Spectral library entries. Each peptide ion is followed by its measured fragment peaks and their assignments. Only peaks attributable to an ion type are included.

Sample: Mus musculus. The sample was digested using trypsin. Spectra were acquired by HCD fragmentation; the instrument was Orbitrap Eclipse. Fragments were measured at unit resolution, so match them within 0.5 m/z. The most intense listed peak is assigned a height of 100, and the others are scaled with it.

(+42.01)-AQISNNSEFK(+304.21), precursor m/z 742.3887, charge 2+
(242.14 100) "b2"
(451.41 43) "y1"
(598.41 31) "y2"
(727.47 20) "y3"
How sure: 99%

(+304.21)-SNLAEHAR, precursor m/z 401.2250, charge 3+
(229.23 9) "y2-NH3"
(246.24 21) "y2"
(364.36 7) "a1"
(383.24 46) "y3"
(384.22 6) "y3 isotope"
(392.31 35) "b1"
(478.37 26) "a2"
(494.32 18) "y4-H2O"
(505.34 8) "b7-H2O(2+)"
(506.36 100) "b2"
(507.40 16) "b2 isotope"
(512.33 38) "y4"
(566.29 7) "y5-NH3"
(583.39 52) "y5"
(584.54 9) "y5 isotope"
(591.52 11) "a3"
(619.50 23) "b3"
How sure: 99%

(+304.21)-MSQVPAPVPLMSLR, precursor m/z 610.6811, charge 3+
(358.81 25) "y6(2+)"
(375.47 9) "y3"
(436.34 21) "b1"
(505.45 8) "b2-H2O"
(508.45 9) "b7(2+)"
(523.33 14) "b2"
(619.41 6) "y5"
(623.52 21) "a3"
(633.43 8) "b3-H2O"
(651.57 100) "b3"
(716.65 73) "y6"
(750.59 51) "b4"
(815.81 6) "y7"
(912.75 66) "y8"
(913.71 10) "y8 isotope"
(983.77 10) "y9"
(1080.83 74) "y10"
(1081.79 18) "y10 isotope"
How sure: 99%

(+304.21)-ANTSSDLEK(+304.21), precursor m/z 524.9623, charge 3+
(374.48 9) "b5-H2O(2+)"
(376.37 12) "b1"
(431.88 8) "b6-H2O(2+)"
(434.33 8) "y1-NH3"
(451.38 100) "y1"
(490.42 30) "b2"
(573.49 9) "b3-H2O"
(580.57 73) "y2"
(591.42 27) "b3"
(660.54 8) "b4-H2O"
(676.59 58) "y3-NH3"
(693.48 9) "y3"
(808.62 10) "y4"
(880.80 71) "b6"
(895.72 9) "y5"
How sure: 99%